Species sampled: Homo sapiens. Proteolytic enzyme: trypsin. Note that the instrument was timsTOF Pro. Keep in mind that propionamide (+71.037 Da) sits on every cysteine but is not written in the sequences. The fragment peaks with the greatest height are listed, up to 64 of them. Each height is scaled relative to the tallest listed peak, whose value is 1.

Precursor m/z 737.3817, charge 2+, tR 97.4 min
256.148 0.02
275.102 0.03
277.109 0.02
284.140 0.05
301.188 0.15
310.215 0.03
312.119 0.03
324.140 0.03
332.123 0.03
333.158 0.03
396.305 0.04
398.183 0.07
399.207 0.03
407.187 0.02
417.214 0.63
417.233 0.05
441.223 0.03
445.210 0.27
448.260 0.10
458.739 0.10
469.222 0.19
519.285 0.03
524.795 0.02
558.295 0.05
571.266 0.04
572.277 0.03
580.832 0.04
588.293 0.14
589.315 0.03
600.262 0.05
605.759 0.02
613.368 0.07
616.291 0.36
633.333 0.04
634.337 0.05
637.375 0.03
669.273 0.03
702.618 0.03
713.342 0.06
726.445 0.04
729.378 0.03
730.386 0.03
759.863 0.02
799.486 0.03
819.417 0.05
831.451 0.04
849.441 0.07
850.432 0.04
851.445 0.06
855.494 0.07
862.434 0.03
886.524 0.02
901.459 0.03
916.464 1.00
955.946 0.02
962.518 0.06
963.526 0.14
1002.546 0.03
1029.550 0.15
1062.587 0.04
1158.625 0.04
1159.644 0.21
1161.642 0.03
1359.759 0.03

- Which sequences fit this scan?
  * [Gln->pyro-Glu]-QYGIIPWNAFPGK, 99%

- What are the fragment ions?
  275.102 (b_2); 301.188 (y_3); 332.123 (b_3); 333.158 (internal NAF); 398.183 (internal PWN); 417.214 (a_4); 445.210 (b_4); 448.260 (y_4); 458.739 (y_8^2+); 469.222 (internal PWNA); 519.285 (y_5); 558.295 (b_5); 616.291 (internal PWNAF); 633.333 (y_6); 713.342 (internal PWNAFP); 819.417 (y_7); 916.464 (y_8); 1029.550 (y_9)